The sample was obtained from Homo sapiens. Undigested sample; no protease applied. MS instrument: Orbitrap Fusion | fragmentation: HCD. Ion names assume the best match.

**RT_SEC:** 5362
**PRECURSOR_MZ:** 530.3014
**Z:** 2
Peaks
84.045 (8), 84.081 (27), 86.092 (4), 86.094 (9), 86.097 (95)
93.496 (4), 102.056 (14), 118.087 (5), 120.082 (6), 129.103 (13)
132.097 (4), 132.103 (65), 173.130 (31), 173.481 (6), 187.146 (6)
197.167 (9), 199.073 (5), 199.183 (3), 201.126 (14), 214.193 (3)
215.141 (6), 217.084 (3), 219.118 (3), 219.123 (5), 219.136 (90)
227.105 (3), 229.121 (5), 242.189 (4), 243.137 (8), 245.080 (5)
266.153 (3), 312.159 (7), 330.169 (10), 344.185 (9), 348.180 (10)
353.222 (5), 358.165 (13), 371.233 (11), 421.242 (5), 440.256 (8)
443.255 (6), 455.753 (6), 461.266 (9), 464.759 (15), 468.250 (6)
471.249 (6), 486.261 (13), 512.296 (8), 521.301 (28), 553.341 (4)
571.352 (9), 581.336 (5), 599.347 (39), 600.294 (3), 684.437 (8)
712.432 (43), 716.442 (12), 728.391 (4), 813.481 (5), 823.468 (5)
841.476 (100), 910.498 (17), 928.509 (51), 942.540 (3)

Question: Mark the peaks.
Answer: [(841.476, "b7"), (86.097, "immonium L/I"), (219.136, "y2"), (132.103, "y1"), (928.509, "b8"), (712.432, "b6"), (599.347, "b5"), (521.301, "p-H2O 2+"), (84.081, "immonium K-NH3"), (910.498, "b8-H2O"), (464.759, "b8 2+"), (201.126, "y2-H2O"), (102.056, "immonium E"), (486.261, "b4"), (358.165, "int. LED"), (371.233, "b3"), (348.180, "y3"), (330.169, "y3-H2O"), (571.352, "a5"), (461.266, "y4"), (243.137, "int. LE"), (684.437, "a6"), (84.045, "immonium E-H2O"), (471.249, "int. LEDI"), (468.250, "b4-H2O"), (215.141, "int. LE-CO"), (443.255, "y4-H2O"), (455.753, "b8-H2O 2+"), (353.222, "b3-H2O"), (199.073, "int. ES-H2O"), (245.080, "int. ED"), (421.242, "b7 2+"), (813.481, "a7"), (581.336, "b5-H2O"), (229.121, "int. DI"), (823.468, "b7-H2O"), (242.189, "b2"), (217.084, "int. ES"), (214.193, "a2")]

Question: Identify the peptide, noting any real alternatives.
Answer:
1) KLEDILESI, 0.99

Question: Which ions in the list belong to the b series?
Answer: b2, b3, b4, b5, b6, b7 and b8.

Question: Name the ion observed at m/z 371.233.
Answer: The ion at m/z 371.233 is b3, corresponding to the first 3 residues (KLE), charge 1+.